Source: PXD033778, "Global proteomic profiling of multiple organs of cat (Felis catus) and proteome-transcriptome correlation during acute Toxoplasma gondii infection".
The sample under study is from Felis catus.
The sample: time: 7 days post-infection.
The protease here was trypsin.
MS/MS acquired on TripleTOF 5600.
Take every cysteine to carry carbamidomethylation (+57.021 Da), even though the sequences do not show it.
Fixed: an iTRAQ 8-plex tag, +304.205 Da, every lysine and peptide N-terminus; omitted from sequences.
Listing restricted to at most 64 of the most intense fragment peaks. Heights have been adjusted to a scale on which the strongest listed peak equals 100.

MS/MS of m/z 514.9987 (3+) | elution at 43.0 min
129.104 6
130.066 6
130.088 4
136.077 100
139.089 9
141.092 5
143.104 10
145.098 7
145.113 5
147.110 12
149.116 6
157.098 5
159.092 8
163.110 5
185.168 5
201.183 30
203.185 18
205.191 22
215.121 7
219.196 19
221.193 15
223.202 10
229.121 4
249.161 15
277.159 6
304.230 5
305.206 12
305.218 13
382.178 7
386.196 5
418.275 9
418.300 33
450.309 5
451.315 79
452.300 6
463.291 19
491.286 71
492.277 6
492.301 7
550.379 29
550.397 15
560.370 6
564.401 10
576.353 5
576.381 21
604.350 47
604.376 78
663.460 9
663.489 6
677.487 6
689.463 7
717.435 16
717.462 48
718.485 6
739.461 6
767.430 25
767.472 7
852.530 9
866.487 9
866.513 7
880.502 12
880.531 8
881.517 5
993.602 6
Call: WLLYLVK
Reliability: confident, 99%
Formula: C63[13C]14H123N15[15N]2O15
Calculated monoisotopic mass: 1541.9795 Da
Intensity explained: 47%
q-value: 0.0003
From protein: Integrin subunit alpha 6 (ITGA6, A0ABI7ZUC6)
Location: 903-909
Taxon: Felis catus
Neutral mass: 1541.974 Da
Residues the ladder does not order: none
Assignments: 136.077 immonium Y, 159.092 immonium W, 451.315 y1, 463.291 a1, 491.286 b1, 550.379 y2, 576.381 a2, 604.376 b2, 663.460 y3, 689.463 a3, 717.462 b3, 880.531 b4, 993.602 b5